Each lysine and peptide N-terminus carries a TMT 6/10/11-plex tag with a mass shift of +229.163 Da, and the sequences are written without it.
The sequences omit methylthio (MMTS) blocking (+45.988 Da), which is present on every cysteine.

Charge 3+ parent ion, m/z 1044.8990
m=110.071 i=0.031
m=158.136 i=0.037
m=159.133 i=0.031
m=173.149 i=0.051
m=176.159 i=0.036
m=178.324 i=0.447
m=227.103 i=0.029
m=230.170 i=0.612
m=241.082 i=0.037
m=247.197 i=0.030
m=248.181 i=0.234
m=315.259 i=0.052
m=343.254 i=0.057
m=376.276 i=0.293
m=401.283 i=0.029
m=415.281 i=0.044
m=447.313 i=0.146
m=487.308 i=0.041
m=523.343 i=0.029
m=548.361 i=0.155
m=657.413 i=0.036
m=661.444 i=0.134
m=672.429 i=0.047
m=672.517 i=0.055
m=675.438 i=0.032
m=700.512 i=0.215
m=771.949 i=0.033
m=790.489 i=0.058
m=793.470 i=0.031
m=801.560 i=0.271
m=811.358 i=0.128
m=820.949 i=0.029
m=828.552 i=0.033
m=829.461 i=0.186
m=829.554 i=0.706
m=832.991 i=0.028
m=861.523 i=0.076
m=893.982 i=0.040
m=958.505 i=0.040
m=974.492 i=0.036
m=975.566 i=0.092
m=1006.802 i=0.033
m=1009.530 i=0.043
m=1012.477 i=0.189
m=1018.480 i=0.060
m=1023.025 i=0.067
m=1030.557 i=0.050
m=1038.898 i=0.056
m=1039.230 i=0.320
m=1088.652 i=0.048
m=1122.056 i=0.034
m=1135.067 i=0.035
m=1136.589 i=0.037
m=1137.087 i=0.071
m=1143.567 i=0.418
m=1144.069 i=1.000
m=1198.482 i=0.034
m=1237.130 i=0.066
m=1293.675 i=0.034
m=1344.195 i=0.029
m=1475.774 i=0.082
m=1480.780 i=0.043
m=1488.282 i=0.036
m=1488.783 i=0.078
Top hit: IKEVT(fo)ERAEDEEEINAELTAK - 0.80
Interpreted peaks:
tag ion: 230.170
a1+: 315.259
b1+: 343.254
y1+: 376.276
b3++: 415.281
y2+: 447.313
int KE: 487.308
y3+: 548.361
y4+: 661.444
a2+: 672.517
b2+: 700.512
b9++: 771.949
y5+: 790.489
a3+: 801.560
b10-NH3++: 820.949
b10++: 829.461
b3+: 829.554
y6+: 861.523
b11++: 893.982
b12++: 958.505
y7+: 975.566
b13++: 1023.025
p-H2O+++: 1038.898
p-NH3+++: 1039.230
y8+: 1088.652
b15++: 1136.589
b15++ 13C: 1137.087
y18-H2O++: 1143.567
y18-NH3++: 1144.069
y11+: 1475.774

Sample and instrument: Origin (species): Mus musculus. Experimental condition: strain: C57BL/6J; material: quadriceps muscle; extract: TiO2 phosphopeptide enrichment (acetyl-lysine flow-through); sex: male; mixed groups: young, aged, aged + Corylin, pooled reference. Protein digestion was performed with trypsin. Analysis was carried out on Orbitrap Fusion Lumos.